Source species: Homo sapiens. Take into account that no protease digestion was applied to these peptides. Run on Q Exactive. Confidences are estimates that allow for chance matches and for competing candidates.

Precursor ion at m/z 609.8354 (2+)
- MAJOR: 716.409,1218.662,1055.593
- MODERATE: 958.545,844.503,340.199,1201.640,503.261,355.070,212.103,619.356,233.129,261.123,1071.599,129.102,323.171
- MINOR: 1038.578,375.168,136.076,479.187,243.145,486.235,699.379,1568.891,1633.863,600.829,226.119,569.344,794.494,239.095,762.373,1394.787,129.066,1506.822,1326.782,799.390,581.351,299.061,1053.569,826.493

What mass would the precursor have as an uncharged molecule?
Evaluating 2 × (m/z − 1.00728) gives 1217.656 Da.

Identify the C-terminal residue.
Phenylalanine (F)

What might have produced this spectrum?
{"YPNKPPTVRF": "99%"}

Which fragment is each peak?
ion	m/z
immonium Y	136.076
int. PN	212.103
a2	233.129
int. NK	243.145
b2	261.123
int. PNK	340.199
b3	375.168
b4-NH3	486.235
b4	503.261
parent-H2O 2+	600.829
y5	619.356
y6-NH3	699.379
y6	716.409
y7-H2O	826.493
y7	844.503
y8	958.545
y9-NH3	1038.578
y9	1055.593
parent	1218.662